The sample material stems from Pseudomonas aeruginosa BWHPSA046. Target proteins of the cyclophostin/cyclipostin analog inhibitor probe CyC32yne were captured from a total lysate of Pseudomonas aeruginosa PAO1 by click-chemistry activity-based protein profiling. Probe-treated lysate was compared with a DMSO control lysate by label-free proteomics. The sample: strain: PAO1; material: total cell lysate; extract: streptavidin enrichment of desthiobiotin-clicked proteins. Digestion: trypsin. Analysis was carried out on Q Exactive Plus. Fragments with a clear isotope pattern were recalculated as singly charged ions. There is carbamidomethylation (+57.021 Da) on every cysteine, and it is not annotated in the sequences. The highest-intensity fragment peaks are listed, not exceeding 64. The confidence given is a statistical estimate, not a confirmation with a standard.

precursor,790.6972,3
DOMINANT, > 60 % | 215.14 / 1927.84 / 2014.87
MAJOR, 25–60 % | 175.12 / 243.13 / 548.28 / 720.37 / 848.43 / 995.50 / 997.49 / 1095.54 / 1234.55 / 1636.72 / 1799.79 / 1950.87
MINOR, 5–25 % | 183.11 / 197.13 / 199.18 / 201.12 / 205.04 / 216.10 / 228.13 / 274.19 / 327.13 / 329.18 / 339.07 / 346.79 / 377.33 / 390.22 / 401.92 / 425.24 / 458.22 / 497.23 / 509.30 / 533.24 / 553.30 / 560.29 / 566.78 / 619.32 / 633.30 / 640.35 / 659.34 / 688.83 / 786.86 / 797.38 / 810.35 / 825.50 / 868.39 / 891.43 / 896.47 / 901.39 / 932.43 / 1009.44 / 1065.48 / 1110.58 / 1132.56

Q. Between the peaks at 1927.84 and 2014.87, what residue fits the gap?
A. With a residue mass of 87.03, serine (S) matches the gap of 87.03.

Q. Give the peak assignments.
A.
175.12	y1+ +R
548.28	y4+ +PFE
619.32	y5+ +A
720.37	y6+ +T
995.50	y8+ +FQ
1132.56	y9+ +H
566.78	y9++
1636.72	y13+
1799.79	y14+ +Y
1927.84	y16+ +GA
2014.87	y17+ +S
243.13	b2+ +EL
848.43	b8+
810.35	y13-NH3++
1950.87	y17-CH4SO+
425.24	b4-H2O+
553.30	b6-H2O+
215.14	a2+
183.11	LS-H2O internal
201.12	LS internal
216.10	SGA internal
329.18	LSGA internal

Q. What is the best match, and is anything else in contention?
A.
1) ELLSGAYNM(ox)DQHFQTAPFER (confident)

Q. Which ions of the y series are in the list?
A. y1, y4, y5, y6, y8, y9, y13, y14, y16 and y17.